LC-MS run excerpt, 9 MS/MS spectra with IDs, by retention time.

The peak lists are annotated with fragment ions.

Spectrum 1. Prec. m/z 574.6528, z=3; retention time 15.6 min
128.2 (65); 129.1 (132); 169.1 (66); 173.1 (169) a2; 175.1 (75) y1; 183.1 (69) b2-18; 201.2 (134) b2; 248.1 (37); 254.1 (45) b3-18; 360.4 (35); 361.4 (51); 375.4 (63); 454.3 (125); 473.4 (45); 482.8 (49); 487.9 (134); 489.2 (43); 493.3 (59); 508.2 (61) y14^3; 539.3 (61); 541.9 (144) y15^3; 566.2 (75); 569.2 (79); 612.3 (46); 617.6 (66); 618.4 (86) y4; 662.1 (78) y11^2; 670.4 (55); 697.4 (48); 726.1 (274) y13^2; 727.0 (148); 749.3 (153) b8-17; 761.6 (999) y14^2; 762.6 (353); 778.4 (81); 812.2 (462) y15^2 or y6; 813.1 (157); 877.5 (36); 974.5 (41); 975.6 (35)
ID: VTAGALRPSGPPKWER
P(correct): 0.90
Lower-ranked matches: none found
PTMs: none
Formula: C77H124N24O21
Error: -0.4 ppm
Backbone bonds with an ion: 6 of 15
Precursor neutral mass: 1720.937 Da

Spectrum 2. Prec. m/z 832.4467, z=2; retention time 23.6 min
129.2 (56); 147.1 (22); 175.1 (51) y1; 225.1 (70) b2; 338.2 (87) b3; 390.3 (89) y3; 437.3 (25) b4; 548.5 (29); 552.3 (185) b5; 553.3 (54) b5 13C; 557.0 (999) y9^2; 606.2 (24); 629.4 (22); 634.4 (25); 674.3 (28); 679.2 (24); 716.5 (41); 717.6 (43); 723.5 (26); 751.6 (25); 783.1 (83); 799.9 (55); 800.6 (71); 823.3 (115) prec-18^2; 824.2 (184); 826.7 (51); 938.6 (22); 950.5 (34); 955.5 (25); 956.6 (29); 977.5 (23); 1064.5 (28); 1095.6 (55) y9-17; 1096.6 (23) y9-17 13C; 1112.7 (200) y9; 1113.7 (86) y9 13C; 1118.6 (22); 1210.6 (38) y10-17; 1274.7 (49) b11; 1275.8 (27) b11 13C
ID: SHLVDPQILRDQSR
P(correct): 0.90
Lower-ranked matches: none found
PTMs: none
Formula: C70H118N24O23
Error: -0.8 ppm
Backbone bonds with an ion: 6 of 13
Source protein: Inactive tyrosine-protein kinase PEAK1 (Peak1, Q69Z38)
Location: 1552-1565
Precursor neutral mass: 1662.879 Da

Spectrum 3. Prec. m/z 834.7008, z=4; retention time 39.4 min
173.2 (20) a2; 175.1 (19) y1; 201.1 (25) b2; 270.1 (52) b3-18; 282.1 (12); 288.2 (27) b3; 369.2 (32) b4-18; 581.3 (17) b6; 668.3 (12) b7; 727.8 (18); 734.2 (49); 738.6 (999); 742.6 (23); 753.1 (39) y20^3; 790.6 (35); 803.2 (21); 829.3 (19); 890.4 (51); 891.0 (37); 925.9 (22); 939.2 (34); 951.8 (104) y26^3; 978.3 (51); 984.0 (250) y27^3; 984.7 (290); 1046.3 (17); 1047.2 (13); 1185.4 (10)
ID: SISVPPSPSDIPPPGPPRPFPPRRPHTPAER
P(correct): 0.90
Lower-ranked matches: none found
PTMs: none
Formula: C151H235N45O41
Error: +1.6 ppm
Backbone bonds with an ion: 8 of 30
Source protein: Pleckstrin homology domain-containing family A member 7 (Plekha7, Q3UIL6)
Location: 560-590
Precursor neutral mass: 3334.774 Da

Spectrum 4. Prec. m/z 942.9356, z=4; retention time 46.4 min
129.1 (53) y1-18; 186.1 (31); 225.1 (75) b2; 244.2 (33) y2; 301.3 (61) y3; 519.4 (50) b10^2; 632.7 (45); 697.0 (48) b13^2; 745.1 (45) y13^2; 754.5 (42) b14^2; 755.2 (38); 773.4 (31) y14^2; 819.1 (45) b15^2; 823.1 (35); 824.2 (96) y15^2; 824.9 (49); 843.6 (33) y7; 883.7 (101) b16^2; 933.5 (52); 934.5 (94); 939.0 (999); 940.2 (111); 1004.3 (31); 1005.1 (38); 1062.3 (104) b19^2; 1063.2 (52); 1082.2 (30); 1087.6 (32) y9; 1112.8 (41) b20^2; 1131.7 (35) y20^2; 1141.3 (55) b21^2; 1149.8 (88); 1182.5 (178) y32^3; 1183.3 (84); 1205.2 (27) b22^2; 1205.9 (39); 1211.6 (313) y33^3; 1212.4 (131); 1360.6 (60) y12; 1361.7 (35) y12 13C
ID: HSVSNGPRSDLIEDEELEDTGKGSEDEWEQVGPK
P(correct): 0.99
Lower-ranked matches: none found
PTMs: none
Formula: C157H242N44O64
Error: +2.6 ppm
Backbone bonds with an ion: 15 of 33
Source protein: Ubiquitin carboxyl-terminal hydrolase 10 (Usp10, P52479)
Location: 547-580
Precursor neutral mass: 3767.713 Da

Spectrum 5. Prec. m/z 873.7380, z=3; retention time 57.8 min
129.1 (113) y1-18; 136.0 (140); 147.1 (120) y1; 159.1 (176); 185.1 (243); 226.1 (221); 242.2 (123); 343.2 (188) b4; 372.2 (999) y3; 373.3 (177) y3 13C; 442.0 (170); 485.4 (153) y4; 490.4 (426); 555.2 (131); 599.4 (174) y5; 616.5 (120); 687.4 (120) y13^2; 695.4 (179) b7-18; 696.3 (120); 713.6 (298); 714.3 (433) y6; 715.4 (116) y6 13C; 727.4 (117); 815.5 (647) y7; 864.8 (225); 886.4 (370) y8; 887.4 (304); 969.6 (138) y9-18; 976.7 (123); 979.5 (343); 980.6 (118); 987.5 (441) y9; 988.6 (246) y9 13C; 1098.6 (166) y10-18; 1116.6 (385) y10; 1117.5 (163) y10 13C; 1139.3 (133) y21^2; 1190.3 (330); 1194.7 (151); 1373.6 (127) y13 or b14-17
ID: GTPSPSWSQQCSGSLETATDNLPQK
P(correct): 0.99
Lower-ranked matches: none found
PTMs: none
Formula: C109H171N31O42S
Error: +0.1 ppm
Backbone bonds with an ion: 11 of 24
Source protein: Protein Shroom3 (Shroom3, Q9QXN0)
Location: 355-379
Precursor neutral mass: 2618.192 Da

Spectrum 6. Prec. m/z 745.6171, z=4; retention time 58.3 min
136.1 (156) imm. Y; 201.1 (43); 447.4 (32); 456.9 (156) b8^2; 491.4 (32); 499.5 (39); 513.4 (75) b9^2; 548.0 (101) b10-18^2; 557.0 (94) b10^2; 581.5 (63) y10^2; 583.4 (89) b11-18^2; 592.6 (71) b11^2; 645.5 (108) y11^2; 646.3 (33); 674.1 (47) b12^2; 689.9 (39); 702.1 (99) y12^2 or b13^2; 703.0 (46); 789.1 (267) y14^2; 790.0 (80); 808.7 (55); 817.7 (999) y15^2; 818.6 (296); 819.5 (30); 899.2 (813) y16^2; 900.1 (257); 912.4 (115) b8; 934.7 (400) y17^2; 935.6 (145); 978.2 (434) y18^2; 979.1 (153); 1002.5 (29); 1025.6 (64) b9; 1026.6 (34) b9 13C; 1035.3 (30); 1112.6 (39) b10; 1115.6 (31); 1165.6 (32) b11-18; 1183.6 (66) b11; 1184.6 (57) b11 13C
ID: KHEALMSDLSAYGSSIQALREQAQSCR
P(correct): 0.90
Lower-ranked matches: none found
PTMs: none
Formula: C123H203N39O43S2
Error: +1.8 ppm
Backbone bonds with an ion: 8 of 26
Source protein: Spectrin alpha chain, non-erythrocytic 1 (Sptan1, P16546)
Location: 931-957
Precursor neutral mass: 2978.439 Da

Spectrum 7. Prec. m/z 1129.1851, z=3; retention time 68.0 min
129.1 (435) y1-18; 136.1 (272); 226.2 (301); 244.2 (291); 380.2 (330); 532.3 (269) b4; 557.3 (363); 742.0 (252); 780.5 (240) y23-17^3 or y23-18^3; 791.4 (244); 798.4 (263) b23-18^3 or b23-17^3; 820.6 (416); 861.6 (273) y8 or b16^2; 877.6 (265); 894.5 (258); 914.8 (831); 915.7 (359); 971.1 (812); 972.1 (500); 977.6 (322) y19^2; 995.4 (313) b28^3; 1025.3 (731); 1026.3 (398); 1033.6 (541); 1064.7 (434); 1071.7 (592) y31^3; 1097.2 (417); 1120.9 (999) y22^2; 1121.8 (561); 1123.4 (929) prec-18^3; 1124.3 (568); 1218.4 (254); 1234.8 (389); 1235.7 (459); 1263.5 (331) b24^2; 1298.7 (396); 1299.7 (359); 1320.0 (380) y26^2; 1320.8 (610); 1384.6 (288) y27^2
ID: [+42.0106]-MDKDSQGLLDSSLMASGTASRSEDEESLAGQK
P(correct): 0.90
Lower-ranked matches: none found
PTMs: acetylation on the N-terminus
Formula: C135H225N39O58S2
Error: +1.1 ppm
Backbone bonds with an ion: 8 of 31
Source protein: Microspherule protein 1 (Mcrs1, Q99L90)
Location: 1-32
Precursor neutral mass: 3384.533 Da

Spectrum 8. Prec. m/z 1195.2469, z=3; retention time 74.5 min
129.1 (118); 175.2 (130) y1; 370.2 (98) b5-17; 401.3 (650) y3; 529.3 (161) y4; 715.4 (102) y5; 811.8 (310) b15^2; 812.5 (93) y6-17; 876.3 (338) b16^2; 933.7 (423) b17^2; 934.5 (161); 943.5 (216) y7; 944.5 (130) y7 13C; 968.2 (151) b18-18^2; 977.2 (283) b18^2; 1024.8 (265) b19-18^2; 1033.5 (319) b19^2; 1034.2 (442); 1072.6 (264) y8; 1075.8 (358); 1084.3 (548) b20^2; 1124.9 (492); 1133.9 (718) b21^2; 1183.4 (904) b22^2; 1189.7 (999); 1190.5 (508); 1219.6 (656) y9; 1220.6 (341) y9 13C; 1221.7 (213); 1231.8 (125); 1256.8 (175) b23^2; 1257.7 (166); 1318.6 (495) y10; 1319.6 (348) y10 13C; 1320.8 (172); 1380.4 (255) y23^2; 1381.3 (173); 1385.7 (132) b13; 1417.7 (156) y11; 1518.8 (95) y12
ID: GSNGAFYKGFIKDVHEDSLTVVFENNWQPER
P(correct): 0.99
Lower-ranked matches: none found
PTMs: none
Formula: C162H235N43O50
Error: +0.6 ppm
Backbone bonds with an ion: 16 of 30
Source protein: RNA-binding protein FXR1 (Fxr1, Q61584)
Location: 10-40
Precursor neutral mass: 3582.719 Da

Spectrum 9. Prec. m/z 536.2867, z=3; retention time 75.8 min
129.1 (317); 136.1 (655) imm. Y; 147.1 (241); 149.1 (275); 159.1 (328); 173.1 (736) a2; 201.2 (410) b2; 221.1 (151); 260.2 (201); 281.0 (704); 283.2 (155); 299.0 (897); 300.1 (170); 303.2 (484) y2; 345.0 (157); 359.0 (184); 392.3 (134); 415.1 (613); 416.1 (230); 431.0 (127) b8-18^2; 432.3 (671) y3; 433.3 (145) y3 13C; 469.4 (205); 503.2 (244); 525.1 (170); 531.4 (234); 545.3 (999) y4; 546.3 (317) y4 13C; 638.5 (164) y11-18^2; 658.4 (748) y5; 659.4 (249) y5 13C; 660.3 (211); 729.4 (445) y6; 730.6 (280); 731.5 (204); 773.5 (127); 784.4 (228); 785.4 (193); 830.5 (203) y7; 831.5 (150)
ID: SLIQDGYTALLEQR
P(correct): 0.99
Lower-ranked matches: none found
PTMs: none
Formula: C70H115N19O24
Error: +1.3 ppm
Backbone bonds with an ion: 7 of 13
Source protein: E3 ubiquitin-protein ligase TTC3 (Ttc3, O88196)
Location: 492-505
Precursor neutral mass: 1605.838 Da

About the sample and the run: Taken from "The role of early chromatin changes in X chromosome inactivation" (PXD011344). Sampled organism(s): Mus musculus. The study examines the order of chromatin and transcription changes during X chromosome loss of activity, induced by doxycycline-driven Xist expression in female mouse embryonic stem cells. To find HDAC3 interaction partners, anti-FLAG immunoprecipitations from endogenously 3xFLAG-tagged HDAC3 cells were compared with untagged parental cells by label-free mass spectrometry, in five replicates each. Sample details: strain: TX1072 female embryonic stem cell line or derived clone; material: embryonic stem cell nuclear extract; extract: anti-FLAG immunoprecipitation, on-bead digest. The digest was prepared with trypsin. For these measurements the instrument was Orbitrap Fusion and fragmentation was done by HCD. Low-resolution MS/MS; allow 0.5 m/z on fragment masses.